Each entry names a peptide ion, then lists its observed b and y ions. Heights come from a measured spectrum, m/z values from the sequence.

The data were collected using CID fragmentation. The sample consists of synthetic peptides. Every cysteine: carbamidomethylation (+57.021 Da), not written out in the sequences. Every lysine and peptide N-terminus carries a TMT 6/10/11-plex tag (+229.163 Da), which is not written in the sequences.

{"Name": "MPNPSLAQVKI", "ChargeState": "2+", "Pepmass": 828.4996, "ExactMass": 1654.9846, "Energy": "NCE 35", "MZ": [361.2107, 458.2635, 489.3598, 542.8500, 572.3064, 588.4282, 599.8715, 648.3979, 669.3591, 716.4868, 756.3912, 762.9523, 787.5239, 869.4752, 900.6080, 940.5123, 987.6400, 1068.5709, 1084.6927, 1167.6394, 1198.7357, 1295.7885], "i": [41, 3, 18, 12, 16, 15, 2, 15, 2, 14, 6, 61, 26, 5, 4, 8, 4, 8, 28, 9, 3, 100], "label": ["b1+", "b2+", "y2+", "y8++", "b3+", "y3+", "y9++", "y10++", "b4+", "y4+", "b5+", "b10++", "y5+", "b6+", "y6+", "b7+", "y7+", "b8+", "y8+", "b9+", "y9+", "y10+"]}

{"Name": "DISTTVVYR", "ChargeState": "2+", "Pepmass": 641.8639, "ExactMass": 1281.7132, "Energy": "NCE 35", "MZ": [268.6632, 338.1823, 345.1971, 413.2269, 437.2507, 458.2812, 536.3191, 545.3132, 637.3668, 646.3609, 738.4145, 747.4086, 825.4465, 846.4770, 938.5306, 945.5454, 1108.6088], "i": [3, 15, 87, 8, 18, 31, 21, 74, 5, 5, 23, 33, 64, 67, 87, 100, 72], "label": ["y4++", "y2+", "b1+", "y7++", "y3+", "b2+", "y4+", "b3+", "y5+", "b4+", "y6+", "b5+", "y7+", "b6+", "y8+", "b7+", "b8+"]}

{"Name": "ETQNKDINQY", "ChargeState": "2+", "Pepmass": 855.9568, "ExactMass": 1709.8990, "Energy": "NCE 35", "MZ": [359.2128, 424.1827, 460.2605, 530.3136, 588.3190, 644.3691, 701.3906, 702.3620, 765.4199, 1009.5516, 1059.6199, 1123.5945, 1174.6469, 1251.6531, 1287.7308, 1352.7008, 1401.7738], "i": [6, 1, 3, 7, 100, 19, 44, 7, 88, 5, 3, 5, 9, 2, 6, 9, 3], "label": ["b1+", "y3+", "b2+", "b5++", "b3+", "b7++", "b8++", "b4+", "b9++", "y6+", "b5+", "y7+", "b6+", "y8+", "b7+", "y9+", "b8+"]}

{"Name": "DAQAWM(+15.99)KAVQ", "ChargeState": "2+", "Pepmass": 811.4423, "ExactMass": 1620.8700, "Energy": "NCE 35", "MZ": [345.1971, 544.2928, 615.3300, 674.4398, 688.8735, 738.4077], "i": [15, 15, 8, 8, 23, 100], "label": ["b1+", "b3+", "b4+", "y4+", "b8++", "b9++"]}

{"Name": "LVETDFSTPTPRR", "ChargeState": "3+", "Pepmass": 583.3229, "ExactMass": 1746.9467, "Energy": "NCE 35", "MZ": [175.1190, 313.6903, 343.2543, 364.2141, 407.7301, 428.2728, 442.3227, 481.2643, 529.3205, 538.7778, 571.3653, 626.3733, 672.4130, 703.3572, 787.4399, 934.5083, 1021.5403, 1122.5880], "i": [1, 6, 2, 2, 2, 2, 2, 100, 1, 1, 14, 9, 2, 4, 54, 2, 1, 1], "label": ["y1+", "y5++", "b1+", "y6++", "y7++", "y3+", "b2+", "y8++", "y4+", "y9++", "b3+", "y5+", "b4+", "y12++", "b5+", "b6+", "b7+", "b8+"]}